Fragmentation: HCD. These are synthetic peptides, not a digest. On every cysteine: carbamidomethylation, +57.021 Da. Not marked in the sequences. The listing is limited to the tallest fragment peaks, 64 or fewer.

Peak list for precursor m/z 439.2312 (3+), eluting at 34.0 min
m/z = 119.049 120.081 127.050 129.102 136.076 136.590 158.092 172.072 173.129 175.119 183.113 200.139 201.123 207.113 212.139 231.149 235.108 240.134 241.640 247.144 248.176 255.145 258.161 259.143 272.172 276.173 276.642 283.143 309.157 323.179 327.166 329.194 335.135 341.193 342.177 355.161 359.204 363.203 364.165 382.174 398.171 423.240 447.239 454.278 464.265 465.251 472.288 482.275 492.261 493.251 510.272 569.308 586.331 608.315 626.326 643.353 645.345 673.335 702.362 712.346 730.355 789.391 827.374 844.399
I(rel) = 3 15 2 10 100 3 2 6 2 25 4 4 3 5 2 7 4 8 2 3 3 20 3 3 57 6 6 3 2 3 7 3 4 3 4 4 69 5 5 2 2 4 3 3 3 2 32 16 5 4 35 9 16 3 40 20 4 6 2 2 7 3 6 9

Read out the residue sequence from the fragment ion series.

Neutral precursor mass: 1314.672 Da, from m/z 439.2312 at charge 3+.

Stepping through the y ions from the C-terminus, beginning from water plus a proton (19.018):
y1 175.119: +156.101 = R
y2 272.172: +97.053 = P
y3 359.204: +87.032 = S
y4 472.288: +113.084 = L/I
y5 586.331: +114.043 = N
y6 643.353: +57.022 = G
From the last y ion up to MH+: 672.33 = residues left unassigned

b series read N-terminus first; origin at a proton (1.007):
b2 276.173: +275.166 = a gap (could be F + K, in either order)
b3 363.203: +87.030 = S
b4 510.272: +147.069 = F
b5 673.335: +163.063 = Y
b6 730.355: +57.020 = G
b7 844.399: +114.044 = N

Reading, N- to C-terminus: [275.166 Da]SFYGNLSPR (unresolved stretches are given as masses). L = Leu or Ile.

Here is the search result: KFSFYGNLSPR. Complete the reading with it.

275.166 = KF (calculated 275.163)
The peptide's calculated mass is 1314.672 Da.

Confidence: almost certain, 99%
Ions assigned:
ion	m/z
immonium F	120.081
immonium Y	136.076
y2 2+	136.590
y1-NH3	158.092
int. GN	172.072
int. LS-CO	173.129
y1	175.119
int. LS-H2O	183.113
int. LS	201.123
int. FS-CO	207.113
int. FS	235.108
a2	248.176
y2-NH3	255.145
b2-H2O	258.161
b2-NH3	259.143
y2	272.172
b2	276.173
int. YGN	335.135
y3-H2O	341.193
y3-NH3	342.177
y3	359.204
b3	363.203
int. FSF-H2O	364.165
int. FSF	382.174
int. SFY	398.171
y4-H2O	454.278
y4	472.288
a4	482.275
b4-H2O	492.261
b4	510.272
y5-NH3	569.308
y5	586.331
y6-NH3	626.326
y6	643.353
b5	673.335
a6	702.362
b6-H2O	712.346
b6	730.355
y7-NH3	789.391
b7-NH3	827.374
b7	844.399